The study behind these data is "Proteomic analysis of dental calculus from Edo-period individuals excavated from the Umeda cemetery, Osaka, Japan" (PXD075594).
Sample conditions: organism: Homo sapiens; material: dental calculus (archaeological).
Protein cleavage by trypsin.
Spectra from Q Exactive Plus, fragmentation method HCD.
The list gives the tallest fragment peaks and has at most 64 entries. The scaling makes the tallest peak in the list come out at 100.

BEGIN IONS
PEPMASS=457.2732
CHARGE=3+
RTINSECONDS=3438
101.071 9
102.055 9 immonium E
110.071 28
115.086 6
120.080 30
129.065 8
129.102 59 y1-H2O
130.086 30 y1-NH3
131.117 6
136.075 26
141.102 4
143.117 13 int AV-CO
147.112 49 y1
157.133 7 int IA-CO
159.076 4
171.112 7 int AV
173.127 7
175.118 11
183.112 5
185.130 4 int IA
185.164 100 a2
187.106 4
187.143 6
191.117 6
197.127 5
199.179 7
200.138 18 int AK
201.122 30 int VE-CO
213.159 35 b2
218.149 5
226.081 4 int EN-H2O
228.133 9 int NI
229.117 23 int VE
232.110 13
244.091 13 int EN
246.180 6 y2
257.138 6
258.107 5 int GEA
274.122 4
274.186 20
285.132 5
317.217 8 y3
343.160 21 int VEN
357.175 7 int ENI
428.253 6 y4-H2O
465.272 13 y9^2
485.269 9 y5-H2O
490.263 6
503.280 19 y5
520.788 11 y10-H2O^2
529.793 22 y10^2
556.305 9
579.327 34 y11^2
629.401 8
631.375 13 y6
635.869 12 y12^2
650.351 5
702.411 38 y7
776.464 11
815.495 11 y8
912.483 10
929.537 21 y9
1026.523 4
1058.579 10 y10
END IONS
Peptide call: VLVENIAKGEAVK
How sure: very strong, 99%
PTMs: none; Elemental formula: C61H108N16O19; Monoisotopic mass: 1368.7977 Da; Explained intensity: 71%; Backbone bonds with an ion: 11 of 12; Precursor neutral mass: 1368.798 Da; Stretches of unproven order: G9-E10